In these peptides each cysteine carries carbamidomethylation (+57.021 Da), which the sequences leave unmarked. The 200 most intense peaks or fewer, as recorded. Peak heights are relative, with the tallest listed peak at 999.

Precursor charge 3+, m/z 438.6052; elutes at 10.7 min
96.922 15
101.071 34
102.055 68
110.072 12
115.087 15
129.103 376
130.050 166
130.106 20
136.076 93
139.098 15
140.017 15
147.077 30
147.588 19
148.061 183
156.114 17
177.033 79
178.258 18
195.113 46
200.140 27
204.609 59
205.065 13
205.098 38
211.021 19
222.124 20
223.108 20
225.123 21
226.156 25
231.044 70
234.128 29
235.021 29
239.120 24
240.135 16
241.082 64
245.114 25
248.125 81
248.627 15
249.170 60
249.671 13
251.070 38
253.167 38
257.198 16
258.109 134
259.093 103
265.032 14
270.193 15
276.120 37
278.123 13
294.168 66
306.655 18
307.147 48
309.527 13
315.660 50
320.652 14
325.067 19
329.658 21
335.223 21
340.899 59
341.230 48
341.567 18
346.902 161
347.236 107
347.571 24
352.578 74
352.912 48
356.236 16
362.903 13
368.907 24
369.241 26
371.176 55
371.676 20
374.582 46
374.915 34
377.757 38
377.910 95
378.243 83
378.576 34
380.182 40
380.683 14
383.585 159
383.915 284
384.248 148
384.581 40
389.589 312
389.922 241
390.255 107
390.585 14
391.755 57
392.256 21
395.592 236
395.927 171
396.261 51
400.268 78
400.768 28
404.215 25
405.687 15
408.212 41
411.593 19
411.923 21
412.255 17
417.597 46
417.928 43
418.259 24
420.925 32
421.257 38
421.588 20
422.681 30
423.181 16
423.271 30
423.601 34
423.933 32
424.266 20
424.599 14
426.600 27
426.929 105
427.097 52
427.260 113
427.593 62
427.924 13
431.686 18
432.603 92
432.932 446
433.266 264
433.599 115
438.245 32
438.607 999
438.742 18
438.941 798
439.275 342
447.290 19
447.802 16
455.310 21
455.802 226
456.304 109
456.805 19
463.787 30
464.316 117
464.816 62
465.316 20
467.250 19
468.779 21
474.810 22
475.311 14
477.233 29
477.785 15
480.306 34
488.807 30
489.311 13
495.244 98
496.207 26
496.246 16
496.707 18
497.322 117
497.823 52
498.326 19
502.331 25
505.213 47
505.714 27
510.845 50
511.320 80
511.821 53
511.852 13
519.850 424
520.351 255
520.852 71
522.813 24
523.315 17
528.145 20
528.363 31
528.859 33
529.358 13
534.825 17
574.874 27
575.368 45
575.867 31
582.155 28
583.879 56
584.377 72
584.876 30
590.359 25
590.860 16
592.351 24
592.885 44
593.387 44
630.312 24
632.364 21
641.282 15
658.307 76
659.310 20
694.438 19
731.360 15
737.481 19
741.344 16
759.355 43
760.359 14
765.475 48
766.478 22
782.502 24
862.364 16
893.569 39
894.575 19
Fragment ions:
148.061  y1
276.120  y2
404.215  y3
522.813  y9²⁺
270.193  b2
249.170  b4²⁺
356.236  b6²⁺
782.502  b7
391.755  b7²⁺
455.802  b8²⁺
519.850  b9²⁺
583.879  b10²⁺
130.050  y1-H2O
258.109  y2-H2O
259.093  y2-NH3
592.351  y10-NH3²⁺
253.167  b2-NH3
480.306  b4-NH3
694.438  b6-NH3
765.475  b7-NH3
893.569  b8-NH3
447.290  b8-NH3²⁺
510.845  b9-H2O²⁺
574.874  b10-H2O²⁺
575.368  b10-NH3²⁺
432.603  p-H2O³⁺
432.932  p-NH3³⁺
438.607  p³⁺
341.230  ARL internal
384.248  RAR internal
101.071  imm Q
102.055  imm E
249.671  b4²⁺ iso1
392.256  b7²⁺ iso1
433.266  p-NH3³⁺ iso1
433.599  p-NH3³⁺ iso2
438.941  p³⁺ iso1
439.275  p³⁺ iso2
456.304  b8²⁺ iso1
456.805  b8²⁺ iso2
520.351  b9²⁺ iso1
520.852  b9²⁺ iso2
523.315  y9²⁺ iso1
575.867  b10-NH3²⁺ iso1
584.377  b10²⁺ iso1
584.876  b10²⁺ iso2
766.478  b7-NH3 iso1
894.575  b8-NH3 iso1
Plausible peptides:
1. LRARLTAKKQE (0.99)
Modifications: none
Formula: C56H104N20O16
Calculated mass: 1312.7939 Da
Precursor error: -0.1 ppm
Share of listed intensity explained: 46%
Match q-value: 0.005
Source protein: Myosin-9 (MYH9, P35579)
Residues: 902-912
Protein's organism: Homo sapiens
Measured neutral mass: 1312.794 Da

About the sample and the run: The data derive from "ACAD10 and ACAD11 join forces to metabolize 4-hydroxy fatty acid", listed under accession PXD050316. This one is from Homo sapiens. Conditions of this sample: material: cell lysate affinity pull-down; extract: anti-HA pull-down. Digestion: Glu-C. Spectra were recorded on Orbitrap Fusion Lumos using HCD fragmentation.